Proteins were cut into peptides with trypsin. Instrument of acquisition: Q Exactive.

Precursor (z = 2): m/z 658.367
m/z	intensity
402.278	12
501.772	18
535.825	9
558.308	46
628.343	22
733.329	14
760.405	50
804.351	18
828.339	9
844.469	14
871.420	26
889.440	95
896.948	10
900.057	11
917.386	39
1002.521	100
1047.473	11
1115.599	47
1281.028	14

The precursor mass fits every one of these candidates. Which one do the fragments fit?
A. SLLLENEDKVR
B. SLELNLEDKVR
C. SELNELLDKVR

(A)
Matched b and y fragment ions: 7 for A, 3 for B and 1 for C.

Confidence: high, 99%
Annotated peaks: 1002.521 (y8), 889.440 (y7), 760.405 (y6), 1115.599 (y9), 558.308 (y9++), 871.420 (y7-H2O), 628.343 (y5-H2O), 501.772 (y8++), 402.278 (y3)